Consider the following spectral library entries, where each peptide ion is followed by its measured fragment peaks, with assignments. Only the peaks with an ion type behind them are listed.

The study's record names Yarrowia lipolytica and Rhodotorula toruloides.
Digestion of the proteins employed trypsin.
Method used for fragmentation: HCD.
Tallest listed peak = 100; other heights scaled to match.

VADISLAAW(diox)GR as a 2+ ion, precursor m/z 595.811
143.117: I = 17 a2
171.112: I = 18 b2
175.119: I = 14 y1
201.122: I = 27 internal-IS
229.118: I = 15 internal-DI
232.140: I = 17 y2
286.138: I = 52 b3
450.208: I = 9 y3
521.247: I = 25 y4
586.810: I = 9 prec-H2O++
592.283: I = 39 y5
705.363: I = 30 y6
792.398: I = 100 y7
905.483: I = 23 y8
1020.509: I = 44 y9
1091.546: I = 24 y10
Certainty: 90%

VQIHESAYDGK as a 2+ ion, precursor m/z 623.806
129.101: I = 48 y1-H2O
136.074: I = 23 imm Y
147.111: I = 15 y1
204.133: I = 66 y2
211.107: I = 19 b2-NH3
228.133: I = 99 b2
319.159: I = 17 y3
453.700: I = 43 y8++
510.243: I = 46 y9++
565.266: I = 34 y10-H2O++
565.759: I = 28 y10-NH3++
607.319: I = 17 b5
614.800: I = 26 prec-H2O++
640.295: I = 28 y6
769.335: I = 50 y7
906.395: I = 100 y8
1019.478: I = 81 y9
1043.478: I = 38 b9
Certainty: 99%